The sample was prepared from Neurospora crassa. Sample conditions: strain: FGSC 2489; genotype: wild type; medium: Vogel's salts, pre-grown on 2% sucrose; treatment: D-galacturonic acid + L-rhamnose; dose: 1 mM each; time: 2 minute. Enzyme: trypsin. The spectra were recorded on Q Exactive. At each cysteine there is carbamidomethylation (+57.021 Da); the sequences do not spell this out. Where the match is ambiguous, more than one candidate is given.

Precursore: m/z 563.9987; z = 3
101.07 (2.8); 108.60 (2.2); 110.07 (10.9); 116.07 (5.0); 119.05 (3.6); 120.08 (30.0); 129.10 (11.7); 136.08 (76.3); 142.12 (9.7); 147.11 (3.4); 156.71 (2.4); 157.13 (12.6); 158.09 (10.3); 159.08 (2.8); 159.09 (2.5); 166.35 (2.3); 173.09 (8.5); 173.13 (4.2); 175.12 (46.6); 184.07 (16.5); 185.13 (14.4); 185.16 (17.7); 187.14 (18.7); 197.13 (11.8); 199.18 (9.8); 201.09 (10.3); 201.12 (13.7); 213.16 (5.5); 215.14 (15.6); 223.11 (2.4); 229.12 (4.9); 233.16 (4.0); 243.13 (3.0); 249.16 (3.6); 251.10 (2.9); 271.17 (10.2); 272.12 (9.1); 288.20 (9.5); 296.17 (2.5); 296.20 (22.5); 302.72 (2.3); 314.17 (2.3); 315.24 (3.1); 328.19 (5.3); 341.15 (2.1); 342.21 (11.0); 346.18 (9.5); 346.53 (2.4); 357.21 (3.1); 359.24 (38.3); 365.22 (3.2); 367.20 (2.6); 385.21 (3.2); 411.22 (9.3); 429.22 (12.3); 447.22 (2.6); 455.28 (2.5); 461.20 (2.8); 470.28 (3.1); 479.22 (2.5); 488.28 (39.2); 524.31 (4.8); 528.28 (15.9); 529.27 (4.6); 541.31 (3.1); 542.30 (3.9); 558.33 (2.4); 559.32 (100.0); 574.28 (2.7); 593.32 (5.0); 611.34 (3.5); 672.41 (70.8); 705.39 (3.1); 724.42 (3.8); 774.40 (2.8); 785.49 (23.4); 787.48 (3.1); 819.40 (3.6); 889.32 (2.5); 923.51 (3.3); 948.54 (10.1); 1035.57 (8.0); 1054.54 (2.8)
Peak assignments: 136.08 immonium Y, 157.13 int LA-28, 158.09 y1-17, 173.09 int AE-28, 173.13 int TV-28, 175.12 y1, 185.13 int LA, 185.16 int VL-28, 187.14 a2, 197.13 b2-18, 201.09 int AE, 201.12 int TV, 213.16 int VL, 215.14 b2, 223.11 int SY-28, 229.12 int LD, 251.10 int SY, 271.17 y2-17, 272.12 int AEA, 288.20 y2, 296.20 b3-18, 314.17 int LAE, 328.19 int VLD, 359.24 y3, 385.21 int LAEA, 470.28 y4-18, 479.22 int DLSY, 488.28 y4, 524.31 b5-18, 541.31 y5-18, 559.32 y5, 672.41 y6, 724.42 b7-18, 785.49 y7, 1035.57 y9
Putative peptide: LTVLDLSYLLAEAIR (99%)
Mods: none | Calculated mass: 1688.9713 Da | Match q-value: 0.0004 | From protein: Ribose-phosphate pyrophosphokinase 1 (NCU05254, Q7S889) | Stretches of unproven order: L1-T2, V3-L6, S7-Y8